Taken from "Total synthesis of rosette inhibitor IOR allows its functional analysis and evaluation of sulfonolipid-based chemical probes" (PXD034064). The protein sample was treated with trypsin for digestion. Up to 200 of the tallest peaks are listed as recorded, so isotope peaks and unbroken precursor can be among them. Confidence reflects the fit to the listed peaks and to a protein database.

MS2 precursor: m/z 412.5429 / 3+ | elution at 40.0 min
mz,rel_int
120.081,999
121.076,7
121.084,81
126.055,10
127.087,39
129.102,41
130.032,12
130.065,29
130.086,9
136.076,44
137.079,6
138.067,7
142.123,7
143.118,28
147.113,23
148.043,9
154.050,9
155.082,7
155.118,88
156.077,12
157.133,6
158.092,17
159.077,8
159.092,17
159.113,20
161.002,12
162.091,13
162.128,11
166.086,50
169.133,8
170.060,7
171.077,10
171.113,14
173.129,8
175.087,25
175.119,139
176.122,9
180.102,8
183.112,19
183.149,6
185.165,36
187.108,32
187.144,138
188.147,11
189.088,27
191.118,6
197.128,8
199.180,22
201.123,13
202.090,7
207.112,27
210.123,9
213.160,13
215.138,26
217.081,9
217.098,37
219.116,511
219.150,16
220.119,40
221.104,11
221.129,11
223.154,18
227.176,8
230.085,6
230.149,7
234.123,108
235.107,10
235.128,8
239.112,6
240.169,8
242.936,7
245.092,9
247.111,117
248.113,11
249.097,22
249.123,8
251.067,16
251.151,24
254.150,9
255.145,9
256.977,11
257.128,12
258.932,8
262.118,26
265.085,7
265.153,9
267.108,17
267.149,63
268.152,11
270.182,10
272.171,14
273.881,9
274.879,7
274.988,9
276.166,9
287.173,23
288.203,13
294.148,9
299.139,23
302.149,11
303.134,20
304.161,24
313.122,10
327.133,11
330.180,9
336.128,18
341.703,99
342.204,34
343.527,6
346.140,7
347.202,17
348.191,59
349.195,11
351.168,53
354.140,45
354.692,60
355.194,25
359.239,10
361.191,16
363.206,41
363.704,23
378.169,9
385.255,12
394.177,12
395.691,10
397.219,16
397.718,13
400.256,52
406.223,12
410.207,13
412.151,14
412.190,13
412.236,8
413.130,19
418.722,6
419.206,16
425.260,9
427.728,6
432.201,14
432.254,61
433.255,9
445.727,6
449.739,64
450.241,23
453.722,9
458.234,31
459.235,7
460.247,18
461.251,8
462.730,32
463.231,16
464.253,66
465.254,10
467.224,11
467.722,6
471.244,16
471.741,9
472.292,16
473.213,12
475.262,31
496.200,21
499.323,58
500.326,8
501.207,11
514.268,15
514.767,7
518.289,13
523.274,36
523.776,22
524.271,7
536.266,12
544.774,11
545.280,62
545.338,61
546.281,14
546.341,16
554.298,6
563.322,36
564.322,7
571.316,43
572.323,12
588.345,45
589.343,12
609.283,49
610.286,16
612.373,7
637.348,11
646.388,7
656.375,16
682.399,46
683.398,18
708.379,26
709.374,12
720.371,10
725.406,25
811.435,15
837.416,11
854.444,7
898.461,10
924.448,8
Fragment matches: no assignments
Sequence: unknown
Observed mass: 1234.607 Da